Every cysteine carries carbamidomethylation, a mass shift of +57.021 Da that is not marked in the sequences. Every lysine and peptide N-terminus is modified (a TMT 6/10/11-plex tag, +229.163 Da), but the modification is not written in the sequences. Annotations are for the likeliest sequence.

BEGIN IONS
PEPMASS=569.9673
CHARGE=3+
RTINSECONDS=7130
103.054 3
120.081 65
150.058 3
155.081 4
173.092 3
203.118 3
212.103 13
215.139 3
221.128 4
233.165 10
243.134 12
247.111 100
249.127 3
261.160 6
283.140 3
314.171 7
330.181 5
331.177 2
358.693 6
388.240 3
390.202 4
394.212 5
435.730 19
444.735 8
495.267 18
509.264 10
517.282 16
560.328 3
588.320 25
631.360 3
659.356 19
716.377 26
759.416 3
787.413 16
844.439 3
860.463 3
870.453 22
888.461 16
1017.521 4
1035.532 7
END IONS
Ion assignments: 120.081: imm(F), 150.058: y1, 155.081: AT-H2O internal, 173.092: AT internal, 215.139: LE-CO internal, 233.165: FL-CO internal, 243.134: LE internal, 247.111: y2, 261.160: FL internal, 314.171: LEA internal, 388.240: b2, 390.202: FLE internal, 517.282: b3, 560.328: a4, 588.320: b4, 631.360: a5, 659.356: b5, 716.377: b6, 759.416: a7, 787.413: b7, 860.463: a8, 870.453: b8-H2O, 888.461: b8, 1017.521: b9-H2O, 1035.532: b9
Putative peptide: GTEAAGATFLEAIPM, very strong, 99%
Modifications: only the fixed ones; Precursor error: +2.8 ppm; Explained intensity: 78%; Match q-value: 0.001; Observed mass: 1706.880 Da; Cleavage: one end was not made by the enzyme; Stretches of unproven order: G1-T2, L10-I13

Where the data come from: This one is from Canis lupus familiaris. Experimental condition: material: blood plasma. The enzyme used for digestion was trypsin. Acquisition was done on Q Exactive Plus.